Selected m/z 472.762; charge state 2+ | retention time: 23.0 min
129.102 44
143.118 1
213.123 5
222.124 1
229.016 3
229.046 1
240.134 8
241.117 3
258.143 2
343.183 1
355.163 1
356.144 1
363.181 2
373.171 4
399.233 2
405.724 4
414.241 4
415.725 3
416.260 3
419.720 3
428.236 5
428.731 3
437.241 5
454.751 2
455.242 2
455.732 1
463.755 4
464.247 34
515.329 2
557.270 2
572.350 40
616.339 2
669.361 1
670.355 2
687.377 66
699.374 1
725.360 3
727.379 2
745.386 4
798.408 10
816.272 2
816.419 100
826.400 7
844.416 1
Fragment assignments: {"416.260": "y_4", "515.329": "y_5 +V", "572.350": "y_6 +G", "687.377": "y_7 +D", "816.419": "y_8 +E", "258.143": "b_2 +KE", "373.171": "b_3 +D", "343.183": "b_6++ +GVR", "428.236": "b_8++ +GL", "399.233": "y_4-NH3", "669.361": "y_7-H2O", "670.355": "y_7-NH3", "798.408": "y_8-H2O", "240.134": "b_2-H2O", "241.117": "b_2-NH3", "355.163": "b_3-H2O", "356.144": "b_3-NH3", "725.360": "b_7-NH3", "363.181": "b_7-NH3++", "419.720": "b_8-NH3++", "463.755": "precursor-H2O++", "464.247": "precursor-NH3++"}
Best hit: KEDGVRGLA (prob. 99%)
Modifications: none; Bonds covered: 7 of 8; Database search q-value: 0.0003; Source protein: Solute carrier family 25 member 3 (SLC25A3, Q00325); Precursor neutral mass: 943.509 Da

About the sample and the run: This sample is of Homo sapiens origin. Sample details: material: frontal cortex; clinical group: Alzheimer's disease. Proteolysis was carried out with Lys-N. Which instrument and fragmentation? Orbitrap Eclipse and HCD.